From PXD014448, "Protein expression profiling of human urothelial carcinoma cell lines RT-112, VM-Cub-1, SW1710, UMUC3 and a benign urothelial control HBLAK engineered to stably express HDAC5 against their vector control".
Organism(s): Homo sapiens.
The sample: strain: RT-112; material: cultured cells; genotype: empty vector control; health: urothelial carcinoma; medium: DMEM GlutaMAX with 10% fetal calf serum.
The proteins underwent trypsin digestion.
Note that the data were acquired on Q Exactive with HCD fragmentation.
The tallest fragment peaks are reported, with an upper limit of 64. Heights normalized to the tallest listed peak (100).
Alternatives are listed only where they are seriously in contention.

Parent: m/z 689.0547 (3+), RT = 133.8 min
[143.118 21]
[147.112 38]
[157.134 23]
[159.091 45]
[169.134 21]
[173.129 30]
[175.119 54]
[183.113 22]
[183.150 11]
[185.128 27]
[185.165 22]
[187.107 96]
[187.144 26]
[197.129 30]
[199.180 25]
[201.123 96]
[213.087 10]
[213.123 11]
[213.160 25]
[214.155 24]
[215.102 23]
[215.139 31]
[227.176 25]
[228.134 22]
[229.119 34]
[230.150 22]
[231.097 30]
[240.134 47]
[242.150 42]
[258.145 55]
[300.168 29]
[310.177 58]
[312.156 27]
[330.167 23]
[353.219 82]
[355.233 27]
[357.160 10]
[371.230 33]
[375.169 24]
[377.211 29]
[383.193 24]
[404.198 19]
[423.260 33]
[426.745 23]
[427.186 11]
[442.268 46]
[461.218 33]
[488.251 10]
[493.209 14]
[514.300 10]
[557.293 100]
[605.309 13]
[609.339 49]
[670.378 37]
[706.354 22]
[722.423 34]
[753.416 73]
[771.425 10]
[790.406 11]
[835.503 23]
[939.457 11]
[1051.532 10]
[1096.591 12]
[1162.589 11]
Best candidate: [+57.0215]-VTLADITVVC[+57.0215]TLLWLYK (likely)
Peak annotations:
147.112: y1
310.177: y2
423.260: y3
609.339: y4
722.423: y5
835.503: y6
1096.591: y8
258.145: b2
371.230: b3
442.268: b4
557.293: b5
670.378: b6
771.425: b7
240.134: b2-18
353.219: b3-18
753.416: b7-18
230.150: a2
157.134: int. LA-28
173.129: int. TV-28
183.113: int. TV-18
185.128: int. LA
187.144: int. TL-28
197.129: int. TL-18
199.180: int. LL-28
201.123: int. TV
215.139: int. TL
227.176: int. LL
229.119: int. DI
300.168: int. LW
312.156: int. DIT-18
330.167: int. DIT
357.160: int. C[+57.0215]TL-18
375.169: int. C[+57.0215]TL
488.251: int. C[+57.0215]TLL
514.300: int. TLLW
159.091: immonium W